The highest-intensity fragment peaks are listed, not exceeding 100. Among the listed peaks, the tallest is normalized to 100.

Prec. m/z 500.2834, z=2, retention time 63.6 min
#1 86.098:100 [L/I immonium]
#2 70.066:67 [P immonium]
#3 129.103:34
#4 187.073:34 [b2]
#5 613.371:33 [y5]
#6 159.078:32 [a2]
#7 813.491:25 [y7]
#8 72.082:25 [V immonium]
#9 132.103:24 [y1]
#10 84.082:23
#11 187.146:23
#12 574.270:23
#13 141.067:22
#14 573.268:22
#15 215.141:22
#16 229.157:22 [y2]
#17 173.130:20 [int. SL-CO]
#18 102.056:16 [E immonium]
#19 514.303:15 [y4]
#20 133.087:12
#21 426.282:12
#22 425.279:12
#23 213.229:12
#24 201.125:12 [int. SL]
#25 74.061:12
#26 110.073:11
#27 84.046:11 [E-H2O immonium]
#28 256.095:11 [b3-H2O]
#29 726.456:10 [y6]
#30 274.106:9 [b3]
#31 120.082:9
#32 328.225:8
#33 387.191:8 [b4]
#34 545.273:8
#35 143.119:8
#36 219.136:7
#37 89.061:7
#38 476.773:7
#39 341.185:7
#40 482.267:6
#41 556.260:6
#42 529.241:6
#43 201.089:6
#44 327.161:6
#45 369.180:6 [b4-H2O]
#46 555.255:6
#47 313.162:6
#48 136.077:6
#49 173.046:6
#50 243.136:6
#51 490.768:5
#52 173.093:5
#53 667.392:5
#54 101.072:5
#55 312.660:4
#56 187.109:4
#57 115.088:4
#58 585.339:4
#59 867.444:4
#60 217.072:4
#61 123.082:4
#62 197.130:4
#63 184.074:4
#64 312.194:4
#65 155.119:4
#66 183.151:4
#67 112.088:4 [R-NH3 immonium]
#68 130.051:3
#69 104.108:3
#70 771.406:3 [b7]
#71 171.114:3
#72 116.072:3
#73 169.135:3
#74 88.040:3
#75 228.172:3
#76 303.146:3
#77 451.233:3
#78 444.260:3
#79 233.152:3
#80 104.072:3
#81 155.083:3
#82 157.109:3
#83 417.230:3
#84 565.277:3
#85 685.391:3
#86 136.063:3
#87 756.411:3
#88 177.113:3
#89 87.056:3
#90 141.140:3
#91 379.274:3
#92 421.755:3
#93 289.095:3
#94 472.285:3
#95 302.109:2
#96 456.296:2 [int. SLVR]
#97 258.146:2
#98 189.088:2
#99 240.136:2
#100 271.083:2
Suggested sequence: GESLVREPL
Assignment confidence: very strong
Calculated monoisotopic mass: 998.5397 Da
Bonds covered: 6 of 8
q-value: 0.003
Species: Homo sapiens
Neutral mass: 998.552 Da

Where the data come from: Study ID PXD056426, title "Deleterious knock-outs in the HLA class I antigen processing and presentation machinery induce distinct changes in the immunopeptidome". In terms of species, the sample is from Homo sapiens. Experimental condition: strain: HAP1; material: cultured cells; extract: HLA class I immunopeptides (W6/32 immunoprecipitation). Was there a digestion step? No, the peptides were measured without protease treatment. The spectra come from Q Exactive HF, and fragmentation was by HCD.